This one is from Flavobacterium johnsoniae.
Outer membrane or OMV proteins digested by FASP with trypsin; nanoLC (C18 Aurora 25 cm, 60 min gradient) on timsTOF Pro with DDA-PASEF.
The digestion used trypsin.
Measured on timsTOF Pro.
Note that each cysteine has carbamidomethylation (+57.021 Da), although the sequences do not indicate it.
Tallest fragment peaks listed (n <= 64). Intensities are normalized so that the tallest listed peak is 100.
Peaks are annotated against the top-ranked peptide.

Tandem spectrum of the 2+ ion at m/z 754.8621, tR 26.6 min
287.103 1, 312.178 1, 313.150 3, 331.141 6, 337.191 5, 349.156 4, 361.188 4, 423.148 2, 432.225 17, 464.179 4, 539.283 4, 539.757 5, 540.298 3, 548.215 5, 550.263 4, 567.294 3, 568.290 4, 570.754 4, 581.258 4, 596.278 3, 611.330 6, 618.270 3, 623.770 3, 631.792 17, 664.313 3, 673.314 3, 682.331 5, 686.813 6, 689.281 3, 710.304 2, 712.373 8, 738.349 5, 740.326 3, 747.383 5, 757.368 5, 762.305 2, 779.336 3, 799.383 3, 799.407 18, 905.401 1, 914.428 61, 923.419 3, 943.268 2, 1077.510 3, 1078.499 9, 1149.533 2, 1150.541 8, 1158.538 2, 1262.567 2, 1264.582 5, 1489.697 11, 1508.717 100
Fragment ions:
312.178	y2
540.298	y4
611.330	y5
712.373	y6
799.407	y7
914.428	y8
1077.510	y9
1262.567	y11
631.792	y11++
361.188	b3
432.225	b4
710.304	b6
779.336	b7-H2O
1508.717	precursor
464.179	NAYN(+0.98) internal
Match: FVNAYN(+0.98)STAVEHR
Confidence: very high, 99%
Mods: deamidation on N6
Chemical formula: C66H97N19O22
Bonds covered: 9 of 12
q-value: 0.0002
Protein match: TonB-linked outer membrane protein, SusC/RagA family (SAMN05444388_101374, A0A1M5GE35)
Precursor neutral mass: 1507.710 Da
Order not fixed by the main ion series: F1-V2, V10-E11, H12-R13